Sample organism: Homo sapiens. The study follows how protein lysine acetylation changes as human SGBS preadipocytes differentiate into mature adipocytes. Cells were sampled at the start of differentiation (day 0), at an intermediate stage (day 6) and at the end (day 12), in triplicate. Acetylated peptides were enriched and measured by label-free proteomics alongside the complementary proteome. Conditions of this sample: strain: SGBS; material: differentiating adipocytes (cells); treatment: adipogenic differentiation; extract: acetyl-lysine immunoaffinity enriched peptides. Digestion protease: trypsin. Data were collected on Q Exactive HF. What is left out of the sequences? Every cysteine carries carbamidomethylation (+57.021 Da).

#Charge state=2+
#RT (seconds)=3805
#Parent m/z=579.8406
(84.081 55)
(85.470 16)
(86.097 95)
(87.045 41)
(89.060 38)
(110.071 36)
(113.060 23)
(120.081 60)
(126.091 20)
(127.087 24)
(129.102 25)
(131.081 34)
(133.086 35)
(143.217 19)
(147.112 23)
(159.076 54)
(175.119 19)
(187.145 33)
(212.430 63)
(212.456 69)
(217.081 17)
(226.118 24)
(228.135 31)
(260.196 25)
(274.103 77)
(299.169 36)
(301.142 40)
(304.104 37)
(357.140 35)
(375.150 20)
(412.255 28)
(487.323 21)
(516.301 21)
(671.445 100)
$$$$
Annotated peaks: 147.112 y1 +K | 260.196 y2 +I | 487.323 y4 +NI | 671.445 y6 +AL | 159.076 b2 +TG | 274.103 b3 +D | 375.150 b4 +T | 129.102 y1-H2O | 357.140 b4-H2O | 131.081 a2 | 299.169 int. ALN | 412.255 int. IALN | 84.081 immonium K-NH3 | 86.097 immonium L/I
Best candidate: TGDTIALNIIK [0.99]
Modified residues: none
Molecular formula: C51H91N13O17
Precursor mass error: +0.9 ppm
Neutral mass: 1157.667 Da